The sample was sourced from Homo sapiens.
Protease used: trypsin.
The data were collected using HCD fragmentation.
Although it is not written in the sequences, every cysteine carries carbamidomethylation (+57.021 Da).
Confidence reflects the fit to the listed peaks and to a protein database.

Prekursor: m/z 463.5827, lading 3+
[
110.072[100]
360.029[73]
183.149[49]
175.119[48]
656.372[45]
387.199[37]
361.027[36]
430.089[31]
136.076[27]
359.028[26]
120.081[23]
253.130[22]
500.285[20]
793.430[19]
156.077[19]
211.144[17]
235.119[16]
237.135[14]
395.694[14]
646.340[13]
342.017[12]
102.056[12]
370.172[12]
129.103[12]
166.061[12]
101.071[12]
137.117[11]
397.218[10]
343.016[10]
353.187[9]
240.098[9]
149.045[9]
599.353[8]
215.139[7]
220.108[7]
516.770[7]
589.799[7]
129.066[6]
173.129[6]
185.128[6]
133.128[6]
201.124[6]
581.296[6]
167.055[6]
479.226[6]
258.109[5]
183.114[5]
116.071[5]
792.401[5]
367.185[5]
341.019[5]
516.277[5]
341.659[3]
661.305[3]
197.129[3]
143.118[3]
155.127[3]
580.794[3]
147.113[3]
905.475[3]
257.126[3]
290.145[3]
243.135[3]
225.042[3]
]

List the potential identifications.
PLEQQHGVIPDR [99%]

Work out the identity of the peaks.
  101.07 imm Q
  102.06 imm E
  110.07 imm H
  175.12 y1
  183.15 a2
  211.14 b2
  215.14 internal LE-CO
  240.10 internal EQ-H2O
  243.14 internal LE
  257.13 internal QQ
  258.11 internal EQ
  290.15 y2
  367.19 b6++
  370.17 y3-NH3
  387.20 y3
  395.69 b7++
  397.22 y7++
  500.29 y4
  516.28 y9-H2O++
  516.77 y9-NH3++
  580.79 y10-H2O++
  589.80 y10++
  599.35 y5
  646.34 y11++
  656.37 y6
  793.43 y7

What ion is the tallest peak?
The peak at m/z 110.072 is imm H: the immonium ion of histidine.